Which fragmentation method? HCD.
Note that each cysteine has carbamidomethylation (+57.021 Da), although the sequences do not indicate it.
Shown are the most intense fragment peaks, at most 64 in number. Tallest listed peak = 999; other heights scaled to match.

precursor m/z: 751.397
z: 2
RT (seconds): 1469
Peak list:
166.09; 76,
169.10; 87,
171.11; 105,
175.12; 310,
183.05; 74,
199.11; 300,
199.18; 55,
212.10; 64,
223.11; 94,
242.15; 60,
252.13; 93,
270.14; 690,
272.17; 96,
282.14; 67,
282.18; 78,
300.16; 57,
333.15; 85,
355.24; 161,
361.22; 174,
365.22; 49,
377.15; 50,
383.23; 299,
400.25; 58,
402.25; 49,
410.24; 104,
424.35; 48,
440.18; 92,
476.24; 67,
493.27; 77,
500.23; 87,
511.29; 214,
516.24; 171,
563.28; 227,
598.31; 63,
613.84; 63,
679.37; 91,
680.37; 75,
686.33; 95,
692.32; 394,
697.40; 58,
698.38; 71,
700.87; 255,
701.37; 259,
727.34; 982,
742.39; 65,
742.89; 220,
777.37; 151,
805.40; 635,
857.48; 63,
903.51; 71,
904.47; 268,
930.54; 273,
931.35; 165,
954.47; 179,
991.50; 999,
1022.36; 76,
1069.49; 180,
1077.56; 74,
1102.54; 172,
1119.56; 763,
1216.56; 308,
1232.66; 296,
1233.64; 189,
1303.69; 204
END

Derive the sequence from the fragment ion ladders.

A precursor at m/z 751.397 with charge 2+ means a neutral mass of 1500.779 Da.

y series from the C-terminal end, starting value H2O + H+ (19.018):
y1 175.12: +156.10 = R
y3 361.22: +186.10 = perhaps S + V (order unknown)
y4 476.24: +115.02 = D
y5 563.28: +87.04 = S
y6 692.32: +129.04 = E
y7 805.40: +113.08 = L/I
y8 904.47: +99.07 = V
y9 991.50: +87.03 = S
y10 1119.56: +128.06 = Q
y11 1232.66: +113.10 = L/I
y12 1303.69: +71.03 = A
What remains between the final y ion and the whole peptide (MH+)? 198.10 = perhaps P + T (order unknown)

b series, reading in from the N-terminus, initial value a proton (1.007):
b2 199.11: +198.10 = perhaps P + T (order unknown)
b3 270.14: +71.03 = A
b4 383.23: +113.09 = L/I
b5 511.29: +128.06 = Q
b6 598.31: +87.02 = S

Together the steps give <gap 198.10>ALQSVLESD<gap 186.10>R, with each open stretch written as its mass. Any L could be I.

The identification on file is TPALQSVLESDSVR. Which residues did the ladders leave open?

The gap of 198.10 is TP, calculated 198.100.
The gap of 186.10 is SV, calculated 186.100.
The whole peptide comes to 1500.778 Da, against 1500.779 measured.

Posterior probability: 0.99
Peak labels:
169.10	PA internal
171.11	a2
175.12	y1
199.11	b2
242.15	a3
252.13	b3-H2O
270.14	b3
282.18	PAL internal
355.24	a4
361.22	y3
365.22	b4-H2O
383.23	b4
410.24	PALQ internal
476.24	y4
493.27	b5-H2O
511.29	b5
563.28	y5
598.31	b6
679.37	b7-H2O
680.37	b7-NH3
692.32	y6
700.87	y13++
742.39	precursor-H2O++
742.89	precursor-NH3++
805.40	y7
904.47	y8
991.50	y9
1102.54	y10-NH3
1119.56	y10
1232.66	y11
1303.69	y12